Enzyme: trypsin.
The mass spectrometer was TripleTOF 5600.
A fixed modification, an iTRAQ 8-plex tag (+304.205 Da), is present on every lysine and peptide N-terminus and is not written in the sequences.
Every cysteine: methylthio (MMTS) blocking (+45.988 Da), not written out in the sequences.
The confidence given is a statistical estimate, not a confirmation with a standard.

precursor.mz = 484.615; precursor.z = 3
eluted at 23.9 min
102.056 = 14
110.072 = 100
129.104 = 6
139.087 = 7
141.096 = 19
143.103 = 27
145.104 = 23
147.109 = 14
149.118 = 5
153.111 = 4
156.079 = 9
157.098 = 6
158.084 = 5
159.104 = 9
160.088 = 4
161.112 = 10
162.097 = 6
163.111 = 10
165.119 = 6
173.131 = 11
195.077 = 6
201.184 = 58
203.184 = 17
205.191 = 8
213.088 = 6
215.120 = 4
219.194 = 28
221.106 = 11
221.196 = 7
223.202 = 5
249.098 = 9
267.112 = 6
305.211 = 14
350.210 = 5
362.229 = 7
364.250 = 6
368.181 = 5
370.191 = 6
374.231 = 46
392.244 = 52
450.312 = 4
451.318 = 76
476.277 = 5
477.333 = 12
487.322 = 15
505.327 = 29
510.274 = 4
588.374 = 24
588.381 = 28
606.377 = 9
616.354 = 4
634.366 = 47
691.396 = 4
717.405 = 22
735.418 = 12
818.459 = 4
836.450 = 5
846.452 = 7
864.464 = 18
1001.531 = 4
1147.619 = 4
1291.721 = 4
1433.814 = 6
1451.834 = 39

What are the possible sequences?
SLETEHK
Confidence: firm, 99%
Close rivals: none in contention

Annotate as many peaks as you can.
451.318 = y1, 588.374 = y2, 717.405 = y3, 818.459 = y4, 392.244 = b1, 505.327 = b2, 634.366 = b3, 735.418 = b4, 864.464 = b5, 1001.531 = b6, 350.210 = y3-H2O++, 487.322 = b2-H2O, 616.354 = b3-H2O, 846.452 = b5-H2O, 364.250 = a1, 477.333 = a2, 606.377 = a3, 1451.834 = precursor, 102.056 = Imm-E, 110.072 = Imm-H, 305.211 = tag ion

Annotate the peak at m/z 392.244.
At m/z 392.244: b1, corresponding to the first residue (S), charge 1+.

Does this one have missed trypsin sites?
Missed sites: 0.

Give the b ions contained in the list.
b1, b2, b3, b4, b5 and b6.

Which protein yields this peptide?
Dolichyl-diphosphooligosaccharide--protein glycosyltransferase subunit 1 (RPN1, P04843), residues 518 to 524.